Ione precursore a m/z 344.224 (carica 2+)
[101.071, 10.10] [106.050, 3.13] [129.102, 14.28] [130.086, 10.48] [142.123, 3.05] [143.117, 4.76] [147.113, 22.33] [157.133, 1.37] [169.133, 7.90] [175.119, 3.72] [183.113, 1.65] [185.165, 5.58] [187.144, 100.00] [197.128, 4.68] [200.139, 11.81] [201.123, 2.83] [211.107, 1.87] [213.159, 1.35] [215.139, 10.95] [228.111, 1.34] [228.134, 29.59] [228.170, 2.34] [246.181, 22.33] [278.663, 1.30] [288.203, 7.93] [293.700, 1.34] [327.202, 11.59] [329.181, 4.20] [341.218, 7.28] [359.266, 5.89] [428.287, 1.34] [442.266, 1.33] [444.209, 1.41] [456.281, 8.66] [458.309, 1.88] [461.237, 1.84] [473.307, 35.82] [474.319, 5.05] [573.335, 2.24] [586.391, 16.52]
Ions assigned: 129.102 is y1-H2O, 130.086 is y1-NH3, 147.113 is y1, 187.144 is a2, 197.128 is b2-H2O, 200.139 is y2-H2O, 201.123 is y2-NH3, 215.139 is b2, 293.700 is y6^2, 327.202 is internal AALA, 456.281 is y5-NH3, 473.307 is y5, 586.391 is y6
Leading candidate: TLAALAK, 70%

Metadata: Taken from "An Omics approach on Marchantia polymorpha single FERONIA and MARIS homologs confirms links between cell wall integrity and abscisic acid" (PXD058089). Species of origin: Marchantia polymorpha. Conditions of this sample: run type: fraction series; material: thallus with rhizoids; pooled conditions: Tak-1, Tak-2, Mpfer-1, Mpmri-1; extract: strong cation exchange fractionation; fraction: SCX fraction 7. Proteins were proteolysed with trypsin. Instrument used: Q Exactive Plus. Fragmentation used: HCD.